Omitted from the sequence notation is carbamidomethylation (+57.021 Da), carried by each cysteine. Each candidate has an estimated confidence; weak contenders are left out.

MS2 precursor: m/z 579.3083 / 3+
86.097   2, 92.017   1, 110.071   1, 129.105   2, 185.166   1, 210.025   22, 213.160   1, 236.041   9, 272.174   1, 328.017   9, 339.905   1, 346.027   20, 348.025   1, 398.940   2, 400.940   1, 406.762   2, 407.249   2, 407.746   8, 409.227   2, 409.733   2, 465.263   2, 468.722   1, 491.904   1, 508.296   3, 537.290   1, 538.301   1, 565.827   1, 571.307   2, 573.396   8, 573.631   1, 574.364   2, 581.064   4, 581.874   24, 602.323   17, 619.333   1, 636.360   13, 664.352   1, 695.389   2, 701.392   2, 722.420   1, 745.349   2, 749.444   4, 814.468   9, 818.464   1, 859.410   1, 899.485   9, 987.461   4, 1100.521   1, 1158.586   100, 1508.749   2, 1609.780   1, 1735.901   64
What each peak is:
* 86.097 = immonium L/I
* 110.071 = immonium H
* 272.174 = y2
* 409.227 = y3
* 508.296 = y4
* 573.631 = p-NH3^3
* 619.333 = y5-NH3
* 636.360 = y5
* 745.349 = b6
* 749.444 = y6
* 859.410 = b7
* 987.461 = b8
* 1100.521 = b9
* 1508.749 = y12
* 1735.901 = p
Match: KVVEECNQIQVHPR, 0.90
Modifications: only the fixed ones | Chemical formula: C73H122N24O23S | Calculated monoisotopic mass: 1734.8835 Da | Precursor mass error: +11.2 ppm | Explained intensity: 27% | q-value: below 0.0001 | Protein: 2-isopropylmalate synthase (leuA, Q3K7C3) | Species: Pseudomonas fluorescens | Neutral mass: 1734.903 Da | Residues the ladder does not order: K1-V2, V3-C6, P13-R14

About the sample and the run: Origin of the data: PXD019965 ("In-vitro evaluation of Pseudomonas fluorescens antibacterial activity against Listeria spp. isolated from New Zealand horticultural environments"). Organism of origin: Pseudomonas fluorescens. Recorded for this sample: material: cells; medium: BHI broth; time: 24 h growth; extract: whole-cell lysate, tryptic digest. Digestion protease: trypsin. The peptides were measured on TripleTOF 6600.